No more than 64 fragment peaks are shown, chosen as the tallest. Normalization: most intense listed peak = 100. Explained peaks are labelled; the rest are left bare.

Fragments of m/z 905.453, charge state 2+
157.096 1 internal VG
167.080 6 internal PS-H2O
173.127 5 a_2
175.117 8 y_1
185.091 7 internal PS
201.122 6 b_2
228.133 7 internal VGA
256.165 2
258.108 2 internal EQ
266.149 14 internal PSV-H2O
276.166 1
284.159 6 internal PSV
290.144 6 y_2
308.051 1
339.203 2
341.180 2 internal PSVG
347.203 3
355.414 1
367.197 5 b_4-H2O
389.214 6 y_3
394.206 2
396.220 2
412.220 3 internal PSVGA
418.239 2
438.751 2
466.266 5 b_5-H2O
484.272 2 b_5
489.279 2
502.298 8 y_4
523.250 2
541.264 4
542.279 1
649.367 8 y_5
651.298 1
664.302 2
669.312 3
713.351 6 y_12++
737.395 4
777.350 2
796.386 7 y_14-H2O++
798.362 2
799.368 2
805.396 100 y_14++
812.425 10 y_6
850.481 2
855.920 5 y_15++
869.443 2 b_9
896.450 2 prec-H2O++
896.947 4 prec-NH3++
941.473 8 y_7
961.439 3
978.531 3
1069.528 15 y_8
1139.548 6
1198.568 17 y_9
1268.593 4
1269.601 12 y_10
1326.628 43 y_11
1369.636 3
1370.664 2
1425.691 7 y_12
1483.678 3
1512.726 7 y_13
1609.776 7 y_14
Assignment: VTPSVGAEQEYFLVDR [firm]
PTMs: none
Protein: Glutamate--ammonia ligase, catalytic domain protein (glnA, C0CU24)
Precursor neutral mass: 1808.891 Da

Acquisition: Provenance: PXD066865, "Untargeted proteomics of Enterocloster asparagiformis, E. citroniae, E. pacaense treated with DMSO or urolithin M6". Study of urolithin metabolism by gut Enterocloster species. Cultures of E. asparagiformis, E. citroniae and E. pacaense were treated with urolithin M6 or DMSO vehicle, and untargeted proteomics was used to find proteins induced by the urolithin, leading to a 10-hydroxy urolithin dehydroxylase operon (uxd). Conditions of this sample: material: cell lysate; treatment: vehicle (DMSO); time: 4 h. Digestion protease: trypsin. Note that the instrument was Orbitrap Fusion.